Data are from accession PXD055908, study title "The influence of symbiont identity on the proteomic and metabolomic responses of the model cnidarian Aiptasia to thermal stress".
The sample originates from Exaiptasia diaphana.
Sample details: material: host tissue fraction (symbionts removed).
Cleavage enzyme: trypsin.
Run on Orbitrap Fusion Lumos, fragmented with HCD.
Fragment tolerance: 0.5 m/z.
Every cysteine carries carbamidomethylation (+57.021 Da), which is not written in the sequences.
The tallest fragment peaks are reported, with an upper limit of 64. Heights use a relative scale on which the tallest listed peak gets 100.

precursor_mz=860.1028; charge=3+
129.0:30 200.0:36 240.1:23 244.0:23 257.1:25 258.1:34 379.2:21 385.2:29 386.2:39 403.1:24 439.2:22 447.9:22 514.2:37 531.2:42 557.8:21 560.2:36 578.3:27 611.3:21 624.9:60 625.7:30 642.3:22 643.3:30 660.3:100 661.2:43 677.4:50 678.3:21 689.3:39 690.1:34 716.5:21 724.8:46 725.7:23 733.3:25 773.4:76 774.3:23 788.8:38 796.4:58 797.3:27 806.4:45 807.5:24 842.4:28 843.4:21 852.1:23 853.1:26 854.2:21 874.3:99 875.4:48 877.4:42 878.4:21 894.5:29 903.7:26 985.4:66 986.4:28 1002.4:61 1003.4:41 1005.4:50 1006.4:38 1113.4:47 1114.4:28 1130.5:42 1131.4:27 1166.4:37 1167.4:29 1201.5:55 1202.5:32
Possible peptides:
  HKIAQVEAQNEEAQQTIEQQQK: 0.99
Modifications: none; Calculated mass: 2577.2783 Da; Share of listed intensity explained: 65%; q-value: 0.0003; Protein match: Uncharacterized protein (A0A913WWE5); Location: 2172-2193; Observed mass: 2577.287 Da
Matched peaks: 129.0 y1-H2O, 257.1 y2-H2O, 379.2 b3, 385.2 y3-H2O, 403.1 y3, 439.2 b8^2, 531.2 y4, 560.2 b10^2 or b5-H2O, 578.3 b5, 624.9 b11^2, 642.3 y5-H2O, 660.3 y5, 661.2 y5 isotope, 677.4 b6, 678.3 b6 isotope, 689.3 b12^2, 724.8 b13^2, 773.4 y6, 774.3 y6 isotope, 788.8 b14^2, 806.4 b7, 807.5 b7 isotope, 842.4 y14-H2O^2, 853.1 b15^2, 874.3 y7, 875.4 y7 isotope, 877.4 b8, 878.4 b8 isotope, 894.5 b16-H2O^2, 903.7 b16^2, 1002.4 y8, 1003.4 y8 isotope, 1005.4 b9, 1006.4 b9 isotope, 1130.5 y9, 1131.4 y9 isotope, 1201.5 y10, 1202.5 y10 isotope